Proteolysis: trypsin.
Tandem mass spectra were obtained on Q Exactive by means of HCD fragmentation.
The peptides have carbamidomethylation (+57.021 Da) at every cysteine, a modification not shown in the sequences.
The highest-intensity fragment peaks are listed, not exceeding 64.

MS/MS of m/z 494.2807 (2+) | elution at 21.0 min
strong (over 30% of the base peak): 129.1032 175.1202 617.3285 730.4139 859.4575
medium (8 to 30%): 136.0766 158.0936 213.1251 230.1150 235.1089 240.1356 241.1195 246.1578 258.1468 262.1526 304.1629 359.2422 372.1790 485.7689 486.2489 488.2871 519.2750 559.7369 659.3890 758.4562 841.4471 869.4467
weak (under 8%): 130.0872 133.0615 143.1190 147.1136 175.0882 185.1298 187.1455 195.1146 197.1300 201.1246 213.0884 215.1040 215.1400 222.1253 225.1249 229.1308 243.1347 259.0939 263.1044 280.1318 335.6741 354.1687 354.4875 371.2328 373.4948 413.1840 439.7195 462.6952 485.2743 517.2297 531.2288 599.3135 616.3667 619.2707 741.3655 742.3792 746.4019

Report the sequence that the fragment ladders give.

The precursor, m/z 494.2807 with charge state 2+, has neutral mass 986.547 Da.

y ions in order from the C-terminus, measured from water plus a proton (19.018):
y1 175.1202: +156.1024 = R
y2 246.1578: +71.0376 = A
y3 359.2422: +113.0844 = L/I
y4 488.2871: +129.0449 = E
y5 617.3285: +129.0414 = E
y6 730.4139: +113.0854 = L/I
y7 859.4575: +129.0436 = E
Gap between the last y ion and the whole peptide (MH+): 128.10 = K

b series, read from the N-terminus, starting from a proton (1.007):
b2 258.1468: +257.1395 = a gap, perhaps E + K, or R + T
b3 371.2328: +113.0860 = L/I

Answer: the peptide is KELEEIAR, with calculated mass 986.540 Da. Caveat: nothing in these steps tells L from I.

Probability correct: 0.99
Peak assignments:
158.0936 → y1-NH3
175.1202 → y1
185.1298 → internal IA
215.1400 → internal EL-CO
225.1249 → internal EL-H2O
229.1308 → y2-NH3
240.1356 → b2-H2O
241.1195 → b2-NH3
243.1347 → internal EL
246.1578 → y2
258.1468 → b2
259.0939 → internal EE
354.1687 → internal ELE-H2O
359.2422 → y3
371.2328 → b3
372.1790 → internal ELE
485.2743 → precursor-H2O(2+)
485.7689 → precursor-NH3(2+)
488.2871 → y4
599.3135 → y5-H2O
617.3285 → y5
730.4139 → y6
841.4471 → y7-H2O
859.4575 → y7